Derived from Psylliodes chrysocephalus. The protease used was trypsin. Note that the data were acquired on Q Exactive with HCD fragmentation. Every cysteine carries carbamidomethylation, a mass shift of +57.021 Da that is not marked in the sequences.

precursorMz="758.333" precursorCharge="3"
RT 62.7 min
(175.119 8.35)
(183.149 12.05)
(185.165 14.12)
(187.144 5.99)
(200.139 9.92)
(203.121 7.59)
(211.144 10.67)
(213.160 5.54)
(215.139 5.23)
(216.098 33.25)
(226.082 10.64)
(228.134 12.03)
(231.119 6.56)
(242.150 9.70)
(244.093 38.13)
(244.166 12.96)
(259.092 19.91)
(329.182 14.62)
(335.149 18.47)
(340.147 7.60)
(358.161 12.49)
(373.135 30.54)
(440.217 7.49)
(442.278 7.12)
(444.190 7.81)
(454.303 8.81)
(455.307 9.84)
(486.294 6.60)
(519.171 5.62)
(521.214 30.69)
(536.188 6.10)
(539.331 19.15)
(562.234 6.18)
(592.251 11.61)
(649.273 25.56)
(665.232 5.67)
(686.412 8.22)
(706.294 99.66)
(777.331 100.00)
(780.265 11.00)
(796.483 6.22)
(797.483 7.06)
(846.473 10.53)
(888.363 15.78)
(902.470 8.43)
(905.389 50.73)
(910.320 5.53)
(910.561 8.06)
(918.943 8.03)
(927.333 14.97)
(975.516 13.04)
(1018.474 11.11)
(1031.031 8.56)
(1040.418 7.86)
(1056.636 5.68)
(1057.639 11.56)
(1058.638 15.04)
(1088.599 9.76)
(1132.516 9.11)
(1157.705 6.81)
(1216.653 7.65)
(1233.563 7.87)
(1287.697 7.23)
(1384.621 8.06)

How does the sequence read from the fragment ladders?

With m/z 758.333 and charge 3+, the precursor has a neutral mass of 2271.977 Da.

y series, read from the C-terminus, beginning at water plus a proton (19.018):
y1 175.119: +156.101 = R
y2 335.149: +160.030 = C(+57.02)
y ion 521.214: +186.065 = a gap, perhaps W, or A + D, or E + G
y ion 592.251: +71.037 = A
y ion 649.273: +57.022 = G
y ion 706.294: +57.021 = G
y ion 777.331: +71.037 = A
y ion 905.389: +128.058 = Q
y ion 1018.474: +113.085 = L/I
y ion 1132.516: +114.042 = N
y ion 1233.563: +101.047 = T
Remaining mass between the last y ion and MH+: 1039.42 = a stretch of undetermined residues

b series (read from the N-terminus; start 1.007, a proton):
b2 244.093: +243.086 = a gap, perhaps D + Q, or E + N, or G + W
b3 373.135: +129.042 = E
b ion 780.265: +407.130 = a stretch of undetermined residues
b ion 927.333: +147.068 = F
b ion 1040.418: +113.085 = L/I

Result: <243.086>E<407.130>FLTNLQAGGA<186.065>CR, incomplete where a mass is shown. L stands for leucine or isoleucine, which have the same mass.

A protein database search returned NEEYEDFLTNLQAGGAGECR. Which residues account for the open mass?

The gap of 243.086 is NE, calculated 243.086.
The gap of 407.130 is YED, calculated 407.133.
The gap of 186.065 is GE, calculated 186.064.
Peptide mass: 2271.970 Da (calculated).

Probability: 99%
Ions assigned: 175.12 y1+; 187.14 internal LT-CO; 200.14 internal NL-CO; 215.14 internal LT; 216.10 a2+; 226.08 b2-H2O+; 228.13 internal NL; 242.15 internal LQ; 244.09 b2+; 259.09 internal EE; 329.18 internal LTN; 335.15 y2+; 373.14 b3+; 444.19 y9-H2O++; 519.17 b4-NH3+; 521.21 y4+; 592.25 y5+; 649.27 y6+; 706.29 y7+; 777.33 y8+; 780.27 b6+; 888.36 y9-NH3+; 905.39 y9+; 927.33 b7+; 1018.47 y10+; 1040.42 b8+; 1132.52 y11+; 1233.56 y12+